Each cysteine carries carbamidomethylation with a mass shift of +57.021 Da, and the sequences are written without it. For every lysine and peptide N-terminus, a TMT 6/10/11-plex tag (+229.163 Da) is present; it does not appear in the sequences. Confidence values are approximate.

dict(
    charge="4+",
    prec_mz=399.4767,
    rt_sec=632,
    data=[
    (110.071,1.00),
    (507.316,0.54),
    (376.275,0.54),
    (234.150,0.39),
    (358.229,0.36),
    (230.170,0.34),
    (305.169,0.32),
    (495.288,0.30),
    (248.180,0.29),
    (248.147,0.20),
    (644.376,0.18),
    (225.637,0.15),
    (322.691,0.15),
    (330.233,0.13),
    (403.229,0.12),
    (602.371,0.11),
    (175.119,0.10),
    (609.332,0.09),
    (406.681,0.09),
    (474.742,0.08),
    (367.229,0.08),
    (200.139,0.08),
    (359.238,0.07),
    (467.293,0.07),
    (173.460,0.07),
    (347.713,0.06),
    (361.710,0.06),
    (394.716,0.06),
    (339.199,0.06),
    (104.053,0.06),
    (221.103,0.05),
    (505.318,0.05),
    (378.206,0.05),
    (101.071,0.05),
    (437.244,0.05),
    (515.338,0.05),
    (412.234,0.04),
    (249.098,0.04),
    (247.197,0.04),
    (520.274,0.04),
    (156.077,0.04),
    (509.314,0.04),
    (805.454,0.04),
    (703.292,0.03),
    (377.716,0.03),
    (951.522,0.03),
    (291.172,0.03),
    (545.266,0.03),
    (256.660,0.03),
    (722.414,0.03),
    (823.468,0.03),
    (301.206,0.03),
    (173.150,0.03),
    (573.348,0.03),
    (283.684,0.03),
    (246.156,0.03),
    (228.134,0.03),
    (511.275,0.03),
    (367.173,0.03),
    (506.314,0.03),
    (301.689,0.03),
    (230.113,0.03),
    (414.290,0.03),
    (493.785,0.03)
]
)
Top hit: QHNITQHMK (confidence 0.99)
Modified residues: only the fixed ones; Chemical formula: C63[13C]8H117N19[15N]2O18S; Calculated monoisotopic mass: 1593.8815 Da; Explained intensity: 67%; Backbone bonds with an ion: 8 of 8; Species: Homo sapiens; Precursor neutral mass: 1593.878 Da; Stretches of unproven order: none
Peak identities: Q immonium 101.07; M immonium 104.05; H immonium 110.07; int NI-CO 200.14; int NI 228.13; int TQ 230.11; tag ion 230.17; b2++ 248.15; b3++ 305.17; y3++ 322.69; a1 330.23; b1 358.23; b4++ 361.71; int TQH 367.17; y1 376.28; y4-NH3++ 378.21; b5-H2O++ 403.23; b5++ 412.23; y5++ 437.24; a2 467.29; y6++ 493.79; b2 495.29; y2 507.32; b3 609.33; y3 644.38; b4 722.41; b5-H2O 805.45; b5 823.47; b6 951.52

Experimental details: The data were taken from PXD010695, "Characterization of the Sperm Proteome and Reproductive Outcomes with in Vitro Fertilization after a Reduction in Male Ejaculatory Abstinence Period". The sample was obtained from Homo sapiens. The proteins were cleaved with trypsin. Spectra were recorded on Orbitrap Fusion using HCD fragmentation.